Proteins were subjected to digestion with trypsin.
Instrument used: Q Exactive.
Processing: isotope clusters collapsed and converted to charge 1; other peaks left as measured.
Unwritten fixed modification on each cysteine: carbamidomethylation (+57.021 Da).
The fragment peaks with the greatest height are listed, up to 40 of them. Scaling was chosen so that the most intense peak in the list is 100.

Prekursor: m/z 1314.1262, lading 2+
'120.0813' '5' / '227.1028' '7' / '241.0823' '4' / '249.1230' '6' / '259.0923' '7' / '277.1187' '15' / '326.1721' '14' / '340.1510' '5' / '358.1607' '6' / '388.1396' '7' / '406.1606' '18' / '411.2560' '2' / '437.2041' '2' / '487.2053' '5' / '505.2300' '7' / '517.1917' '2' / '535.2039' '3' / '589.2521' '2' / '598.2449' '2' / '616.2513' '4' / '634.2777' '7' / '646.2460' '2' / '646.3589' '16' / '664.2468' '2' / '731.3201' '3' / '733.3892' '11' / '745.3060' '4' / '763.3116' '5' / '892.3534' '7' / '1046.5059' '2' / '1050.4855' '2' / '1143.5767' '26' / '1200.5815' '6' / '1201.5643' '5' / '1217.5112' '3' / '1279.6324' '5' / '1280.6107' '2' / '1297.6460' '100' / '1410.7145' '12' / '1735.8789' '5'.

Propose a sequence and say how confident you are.
FEEVEEEPEVIPGPPSESPGMLTK
How sure: firm
Other possibilities: -

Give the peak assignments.
120.08 -> Imm-F, 227.10 -> int(EP), 241.08 -> int(EE-H2O), 249.12 -> a2, 259.09 -> int(EE), 277.12 -> b2, 326.17 -> int(PEV), 340.15 -> int(EEV-H2O), 358.16 -> int(EEV), 406.16 -> b3, 487.21 -> int(EEVE), 505.23 -> b4, 616.25 -> b5-H2O, 634.28 -> b5, 646.36 -> y6, 733.39 -> y7, 745.31 -> b6-H2O, 763.31 -> b6, 892.35 -> b7, 1046.51 -> y10, 1143.58 -> y11, 1200.58 -> y12, 1217.51 -> b10, 1279.63 -> y13-H2O, 1280.61 -> y13-NH3, 1297.65 -> y13, 1410.71 -> y14, 1735.88 -> y17

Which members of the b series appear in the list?
b2, b3, b4, b5, b6, b7 and b10.